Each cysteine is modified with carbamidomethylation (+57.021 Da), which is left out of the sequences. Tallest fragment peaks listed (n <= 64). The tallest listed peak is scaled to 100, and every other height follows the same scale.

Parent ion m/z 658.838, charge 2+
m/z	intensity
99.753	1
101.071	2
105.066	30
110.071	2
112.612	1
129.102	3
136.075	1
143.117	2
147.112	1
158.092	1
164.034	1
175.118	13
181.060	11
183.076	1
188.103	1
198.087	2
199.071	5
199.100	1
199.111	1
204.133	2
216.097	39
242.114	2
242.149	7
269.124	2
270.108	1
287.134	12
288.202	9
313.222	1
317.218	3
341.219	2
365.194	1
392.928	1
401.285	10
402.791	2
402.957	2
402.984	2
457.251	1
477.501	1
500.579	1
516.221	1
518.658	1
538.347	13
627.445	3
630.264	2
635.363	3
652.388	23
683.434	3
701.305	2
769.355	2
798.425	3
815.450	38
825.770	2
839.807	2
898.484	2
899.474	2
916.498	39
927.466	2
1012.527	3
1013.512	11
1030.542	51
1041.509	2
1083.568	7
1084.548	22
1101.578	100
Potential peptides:
  SQANTYNHLLR, firm
Mods: none
Bond coverage: 9 of 10
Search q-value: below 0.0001
Source protein: Putative p30 dbc protein (G4VSY1)
Position in protein: 801-811
Taxon: Schistosoma mansoni
Peak assignments: Imm-Q 101.071, Imm-H 110.071, Imm-Y 136.075, y(1)-NH3 158.092, y(1) 175.118, a(2) 188.103, b(2)-H2O 198.087, b(2)-NH3 199.071, b(2) 216.097, b(3)-H2O 269.124, b(3)-NH3 270.108, b(3) 287.134, y(2) 288.202, int. NHL 365.194, y(3) 401.285, int. TYNH 516.221, y(4) 538.347, y(5)-NH3 635.363, y(5) 652.388, y(6)-NH3 798.425, y(6) 815.450, y(7)-H2O 898.484, y(7)-NH3 899.474, y(7) 916.498, y(8)-H2O 1012.527, y(8)-NH3 1013.512, y(8) 1030.542, y(9)-H2O 1083.568, y(9)-NH3 1084.548, y(9) 1101.578

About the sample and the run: Material from Schistosoma mansoni was analysed. The sample: material: esophageal fragment of adult worm; time: adult, 45 days after mouse infection. Cleavage enzyme: trypsin. Instrument: Q Exactive HF.